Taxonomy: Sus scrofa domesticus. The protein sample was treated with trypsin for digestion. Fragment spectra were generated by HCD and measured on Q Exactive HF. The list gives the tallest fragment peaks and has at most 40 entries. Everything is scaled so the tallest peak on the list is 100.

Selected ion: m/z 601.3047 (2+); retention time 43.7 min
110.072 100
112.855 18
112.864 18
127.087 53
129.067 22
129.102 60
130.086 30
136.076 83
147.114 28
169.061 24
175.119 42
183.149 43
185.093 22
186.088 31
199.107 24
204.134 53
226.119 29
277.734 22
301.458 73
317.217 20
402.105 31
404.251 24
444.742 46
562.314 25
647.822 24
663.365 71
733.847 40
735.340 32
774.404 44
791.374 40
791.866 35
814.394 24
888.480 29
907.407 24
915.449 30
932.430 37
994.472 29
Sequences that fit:
#1 EPSPQTSASLGK - 99%
Modified residues: none | Chemical formula: C50H84N14O20 | Theoretical neutral mass: 1200.5986 Da | Precursor error: -3.1 ppm | Bond coverage: 7 of 11 | Observed mass: 1200.595 Da | Order not shown by the fragments: E1-S3, P4-Q5, S7-A8
Interpreted peaks: 129.102 is y1-18 | 130.086 is y1-17 | 147.114 is y1 | 199.107 is a2 | 204.134 is y2 | 317.217 is y3 | 404.251 is y4 | 444.742 is y9(2+) | 562.314 is y6 | 663.365 is y7 | 774.404 is y8-17 | 888.480 is y9